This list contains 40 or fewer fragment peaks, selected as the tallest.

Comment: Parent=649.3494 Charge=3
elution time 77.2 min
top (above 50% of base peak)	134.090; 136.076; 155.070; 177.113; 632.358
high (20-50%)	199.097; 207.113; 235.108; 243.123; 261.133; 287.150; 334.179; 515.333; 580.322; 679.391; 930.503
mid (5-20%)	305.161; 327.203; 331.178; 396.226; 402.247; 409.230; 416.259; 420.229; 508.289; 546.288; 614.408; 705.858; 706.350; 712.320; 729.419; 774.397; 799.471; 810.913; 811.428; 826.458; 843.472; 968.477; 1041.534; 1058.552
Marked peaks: a2 at 207.113, b2 at 235.108, internal-VLN at 327.203, b3 at 334.179, internal-PGIQ at 396.226, y3 at 402.247, y4 at 515.333, y5 at 614.408, y6 at 729.419, y7 at 843.472, y8 at 930.503, y9-NH3 at 1041.534, y9 at 1058.552
Proposed peptide: SFVLSSPGIQSNDVLNIR (near certain, 99%)
Modifications: none
Formula: C85H140N24O28
Precursor error: -0.3 ppm
Bonds covered: 9 of 17
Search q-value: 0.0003
Species: Plasmodium falciparum
Neutral mass: 1945.026 Da
Residues whose order the peaks leave open: S1-F2, L4-I9, N16-R18

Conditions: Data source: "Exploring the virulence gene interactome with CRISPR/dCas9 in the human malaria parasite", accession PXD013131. The sample originates from Plasmodium falciparum 3D7. The sample: strain: 3D7. Digestion enzyme: trypsin. Peptides were fragmented with HCD and the spectra were recorded on Q Exactive HF-X.